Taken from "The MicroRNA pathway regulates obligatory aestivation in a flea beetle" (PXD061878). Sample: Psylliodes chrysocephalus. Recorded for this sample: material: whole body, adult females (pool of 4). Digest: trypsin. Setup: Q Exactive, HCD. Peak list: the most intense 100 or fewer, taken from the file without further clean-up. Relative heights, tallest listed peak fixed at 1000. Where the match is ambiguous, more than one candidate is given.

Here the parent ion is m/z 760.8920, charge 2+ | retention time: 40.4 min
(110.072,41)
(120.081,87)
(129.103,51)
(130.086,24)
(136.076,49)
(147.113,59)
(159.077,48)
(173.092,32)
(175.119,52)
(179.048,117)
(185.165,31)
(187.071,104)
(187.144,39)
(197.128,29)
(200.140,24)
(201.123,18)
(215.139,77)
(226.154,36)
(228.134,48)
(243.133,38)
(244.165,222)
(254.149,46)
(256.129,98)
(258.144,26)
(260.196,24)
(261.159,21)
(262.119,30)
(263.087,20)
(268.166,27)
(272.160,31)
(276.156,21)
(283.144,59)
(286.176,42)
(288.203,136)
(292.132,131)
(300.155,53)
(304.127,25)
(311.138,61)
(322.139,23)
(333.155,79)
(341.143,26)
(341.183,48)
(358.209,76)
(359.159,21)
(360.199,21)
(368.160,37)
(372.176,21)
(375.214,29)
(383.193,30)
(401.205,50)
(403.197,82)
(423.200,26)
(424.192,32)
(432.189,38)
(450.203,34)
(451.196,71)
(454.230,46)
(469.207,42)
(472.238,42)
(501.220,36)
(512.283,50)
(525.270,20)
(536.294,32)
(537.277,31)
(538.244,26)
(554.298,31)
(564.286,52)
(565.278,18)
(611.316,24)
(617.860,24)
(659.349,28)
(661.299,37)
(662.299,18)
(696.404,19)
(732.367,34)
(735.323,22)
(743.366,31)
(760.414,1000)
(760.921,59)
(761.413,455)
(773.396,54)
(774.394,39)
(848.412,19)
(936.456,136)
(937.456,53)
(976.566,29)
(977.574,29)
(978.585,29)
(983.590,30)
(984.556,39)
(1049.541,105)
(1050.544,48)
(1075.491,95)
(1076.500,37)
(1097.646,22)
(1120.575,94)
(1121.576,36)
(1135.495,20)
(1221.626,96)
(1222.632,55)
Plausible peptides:
- GEITALYNFHVEK [0.99]
Formula: C70H105N17O21
Mass error: +1.5 ppm
Cleavages seen: 10 of 12
From protein: Aminomethyltransferase (PSYICH_LOCUS4808, A0A9P0CNX5)
Location: 25-37
Protein's organism: Psylliodes chrysocephalus
Interpreted peaks: y1 = 147.113, y2 = 276.156, y4 = 512.283, y5 = 659.349, y6 = 773.396, y7 = 936.456, y8 = 1049.541, y8 2+ = 525.270, y9 = 1120.575, y10 = 1221.626, y10 2+ = 611.316, b2 = 187.071, b3 = 300.155, b4 = 401.205, b5 = 472.238, y1-H2O = 129.103, y1-NH3 = 130.086, y2-H2O = 258.144, b4-H2O = 383.193, b5-H2O = 454.230, a2 = 159.077, a3 = 272.160, int. ITA-H2O = 268.166, int. ITA = 286.176, imm(H) = 110.072, imm(F) = 120.081, imm(Y) = 136.076, y6 iso1 = 774.394, y7 iso1 = 937.456, y8 iso1 = 1050.544, y9 iso1 = 1121.576, y10 iso1 = 1222.632